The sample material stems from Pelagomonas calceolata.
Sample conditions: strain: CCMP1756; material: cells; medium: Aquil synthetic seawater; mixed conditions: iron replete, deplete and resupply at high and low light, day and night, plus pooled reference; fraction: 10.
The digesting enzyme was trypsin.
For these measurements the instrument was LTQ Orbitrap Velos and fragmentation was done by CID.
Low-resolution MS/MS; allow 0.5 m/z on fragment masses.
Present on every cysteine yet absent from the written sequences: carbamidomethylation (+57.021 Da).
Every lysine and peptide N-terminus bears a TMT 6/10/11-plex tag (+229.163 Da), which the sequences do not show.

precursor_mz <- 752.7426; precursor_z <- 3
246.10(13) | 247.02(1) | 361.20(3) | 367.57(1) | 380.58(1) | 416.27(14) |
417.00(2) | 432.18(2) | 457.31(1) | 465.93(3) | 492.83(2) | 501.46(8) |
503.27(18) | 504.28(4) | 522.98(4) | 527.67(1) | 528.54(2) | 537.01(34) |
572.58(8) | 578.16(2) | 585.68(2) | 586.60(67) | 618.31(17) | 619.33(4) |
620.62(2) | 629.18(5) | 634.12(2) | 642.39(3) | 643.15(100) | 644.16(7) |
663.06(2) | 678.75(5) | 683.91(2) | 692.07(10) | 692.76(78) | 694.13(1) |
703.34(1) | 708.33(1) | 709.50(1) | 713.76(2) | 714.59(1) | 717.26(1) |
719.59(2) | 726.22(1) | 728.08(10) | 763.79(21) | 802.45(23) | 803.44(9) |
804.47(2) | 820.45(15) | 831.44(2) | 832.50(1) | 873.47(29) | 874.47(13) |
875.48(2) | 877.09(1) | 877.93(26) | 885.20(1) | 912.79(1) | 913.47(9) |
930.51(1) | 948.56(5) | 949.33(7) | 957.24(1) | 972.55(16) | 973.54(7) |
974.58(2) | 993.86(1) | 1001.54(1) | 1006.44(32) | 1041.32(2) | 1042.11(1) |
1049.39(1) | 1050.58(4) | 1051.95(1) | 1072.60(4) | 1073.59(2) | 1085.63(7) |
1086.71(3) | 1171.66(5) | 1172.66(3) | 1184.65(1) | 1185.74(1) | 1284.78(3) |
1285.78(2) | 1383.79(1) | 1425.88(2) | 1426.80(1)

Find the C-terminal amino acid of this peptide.
Arginine, written R.

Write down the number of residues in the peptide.
Peptide length = 20 residues.

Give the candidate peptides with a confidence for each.
SNREDVAAVLVAALDAADAR
Estimated confidence: 99%

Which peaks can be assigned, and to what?
- y2+, 246.10
- y3+, 361.20
- y5+, 503.27
- y6+, 618.31
- y8+, 802.45
- y9+, 873.47
- y10+, 972.55
- y11+, 1085.63
- y12+, 1184.65
- y15+, 1425.88
- b5++, 416.27
- b6++, 465.93
- b7++, 501.46
- b8+, 1072.60
- b8++, 537.01
- b9+, 1171.66
- b9++, 586.60
- b10+, 1284.78
- b10++, 643.15
- b11+, 1383.79
- b11++, 692.76
- b12++, 728.08
- b13++, 763.79
- b14++, 820.45
- b15++, 877.93
- b17++, 948.56
- b18++, 1006.44
- y18++ or b6-NH3+, 913.47
- y5+ 13C, 504.28
- y8+ 13C, 803.44
- y9+ 13C, 874.47
- b8+ 13C, 1073.59
- y11+ 13C, 1086.71
- b9+ 13C, 1172.66
- y12+ 13C, 1185.74
- b10+ 13C, 1285.78
- y15+ 13C, 1426.80

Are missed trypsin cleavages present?
1, namely after R3.

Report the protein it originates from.
NAD(P)-binding domain-containing protein (PCAL00307_LOCUS5352, A0A7S3ZPY1), residues 236 to 255 (not unique: other genes encoding it, 1).

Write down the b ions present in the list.
b5, b6, b7, b8, b9, b10, b11, b12, b13, b14, b15, b17 and b18.